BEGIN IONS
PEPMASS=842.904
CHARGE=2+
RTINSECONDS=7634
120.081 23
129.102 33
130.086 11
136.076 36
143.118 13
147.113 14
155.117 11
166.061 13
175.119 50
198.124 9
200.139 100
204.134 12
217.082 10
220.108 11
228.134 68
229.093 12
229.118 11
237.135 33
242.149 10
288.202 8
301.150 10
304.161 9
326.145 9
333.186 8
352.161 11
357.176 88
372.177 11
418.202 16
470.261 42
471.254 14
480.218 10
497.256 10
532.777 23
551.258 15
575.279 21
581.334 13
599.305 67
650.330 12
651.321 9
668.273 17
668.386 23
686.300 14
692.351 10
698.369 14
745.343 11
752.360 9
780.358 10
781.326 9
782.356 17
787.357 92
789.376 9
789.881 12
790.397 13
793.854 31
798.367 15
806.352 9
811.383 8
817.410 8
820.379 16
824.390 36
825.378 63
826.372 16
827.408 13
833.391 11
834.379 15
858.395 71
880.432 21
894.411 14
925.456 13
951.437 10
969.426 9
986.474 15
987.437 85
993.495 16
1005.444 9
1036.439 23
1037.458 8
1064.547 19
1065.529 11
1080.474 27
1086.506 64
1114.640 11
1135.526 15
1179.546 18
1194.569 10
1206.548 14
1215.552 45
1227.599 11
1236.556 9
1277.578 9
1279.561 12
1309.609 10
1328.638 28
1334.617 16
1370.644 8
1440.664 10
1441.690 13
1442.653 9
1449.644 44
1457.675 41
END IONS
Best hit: [+57.0215]-AVELEVEAPDAEEAR
ID confidence: 0.70
Observed mass: 1683.793 Da
Annotation:
* 175.119 = y1
* 200.139 = a2
* 228.134 = b2
* 229.118 = internal VE
* 357.176 = b3
* 372.177 = internal ELE
* 470.261 = b4
* 575.279 = y5
* 599.305 = b5
* 698.369 = b6
* 787.357 = y7
* 827.408 = b7
* 858.395 = y8
* 880.432 = b8-H2O
* 969.426 = y9-H2O
* 987.437 = y9
* 1086.506 = y10
* 1215.552 = y11
* 1328.638 = y12
* 1457.675 = y13

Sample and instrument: Conditions of this sample: organism: Synechococcus; treatment: cyanophage infection. The peptides come from proteins digested with trypsin. The peptide ions were fragmented by HCD; the mass spectrometer was Q Exactive.